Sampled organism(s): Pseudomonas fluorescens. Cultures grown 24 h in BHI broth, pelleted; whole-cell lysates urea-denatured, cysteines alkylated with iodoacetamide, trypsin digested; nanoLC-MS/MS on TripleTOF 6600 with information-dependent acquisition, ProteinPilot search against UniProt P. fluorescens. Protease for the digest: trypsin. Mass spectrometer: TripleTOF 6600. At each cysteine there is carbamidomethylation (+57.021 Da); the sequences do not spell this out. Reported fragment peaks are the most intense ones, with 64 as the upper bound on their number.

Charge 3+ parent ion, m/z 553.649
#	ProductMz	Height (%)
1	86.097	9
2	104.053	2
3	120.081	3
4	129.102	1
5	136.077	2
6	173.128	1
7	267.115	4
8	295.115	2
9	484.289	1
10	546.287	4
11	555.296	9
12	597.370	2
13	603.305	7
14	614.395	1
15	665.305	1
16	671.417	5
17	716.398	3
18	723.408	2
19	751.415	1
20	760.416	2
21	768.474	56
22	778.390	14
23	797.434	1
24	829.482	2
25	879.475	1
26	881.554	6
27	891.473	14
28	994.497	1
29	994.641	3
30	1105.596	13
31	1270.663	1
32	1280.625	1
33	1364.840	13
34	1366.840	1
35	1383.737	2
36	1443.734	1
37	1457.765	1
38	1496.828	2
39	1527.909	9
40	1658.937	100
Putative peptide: MYGGQKIIPGNIIVR
P(correct): 99%
PTMs: none
Molecular formula: C75H127N21O19S
Calculated mass: 1657.9338 Da
Explained intensity: 79%
Bond coverage: 7 of 14
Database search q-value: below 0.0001
Protein: Large ribosomal subunit protein bL27 (rpmA, C3K1X7)
Protein positions: 25-39
Species: Pseudomonas fluorescens
Explained peaks: 1658.937 is p | 768.474 is y(7) | 778.390 is b(7) | 891.473 is b(8) | 1364.840 is y(13) | 86.097 is Imm-L/I | 1527.909 is y(14) | 881.554 is y(8) | 671.417 is y(6) | 267.115 is a(2) | 994.641 is y(9) | 597.370 is y(5)-NH3 | 104.053 is Imm-M | 136.077 is Imm-Y | 295.115 is b(2) | 665.305 is b(6) | 614.395 is y(5)